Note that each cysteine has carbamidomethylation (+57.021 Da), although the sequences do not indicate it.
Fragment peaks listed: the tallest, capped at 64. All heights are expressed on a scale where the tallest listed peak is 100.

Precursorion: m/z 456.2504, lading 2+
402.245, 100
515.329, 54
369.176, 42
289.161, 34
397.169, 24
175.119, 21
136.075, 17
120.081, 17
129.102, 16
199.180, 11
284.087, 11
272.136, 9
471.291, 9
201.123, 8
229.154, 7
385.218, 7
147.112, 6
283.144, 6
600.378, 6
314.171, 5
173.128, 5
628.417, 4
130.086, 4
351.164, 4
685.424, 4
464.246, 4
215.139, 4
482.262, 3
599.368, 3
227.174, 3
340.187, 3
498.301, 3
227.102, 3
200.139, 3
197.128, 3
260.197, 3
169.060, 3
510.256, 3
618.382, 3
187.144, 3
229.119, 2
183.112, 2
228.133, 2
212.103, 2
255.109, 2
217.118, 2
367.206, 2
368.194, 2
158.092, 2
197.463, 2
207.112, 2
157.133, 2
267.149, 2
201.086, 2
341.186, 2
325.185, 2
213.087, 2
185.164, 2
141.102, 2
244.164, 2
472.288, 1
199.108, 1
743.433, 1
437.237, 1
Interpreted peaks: 158.092 [y1-NH3]; 169.060 [b2]; 175.119 [y1]; 199.180 [int(LL-CO)]; 200.139 [int(LN-CO)]; 201.123 [int(DL-CO)]; 227.174 [int(LL)]; 228.133 [int(LN)]; 229.119 [int(DL)]; 272.136 [y2-NH3]; 284.087 [b3]; 289.161 [y2]; 369.176 [a4]; 385.218 [y3-NH3]; 397.169 [b4]; 402.245 [y3]; 482.262 [a5]; 498.301 [y4-NH3]; 510.256 [b5]; 515.329 [y4]; 628.417 [y5]; 743.433 [y6]
Best match: (-17.03)-QGDLLLNR (prob. 0.98)
Chemical formula: C39H66N12O13; Error: -1.1 ppm; Bonds covered: 6 of 7; Precursor neutral mass: 910.486 Da; Order taken from the database: Q1-G2

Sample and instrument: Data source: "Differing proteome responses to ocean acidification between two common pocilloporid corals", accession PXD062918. Organism(s): Stylophora pistillata. Protein cleavage by trypsin. The experiment used HCD for fragmentation.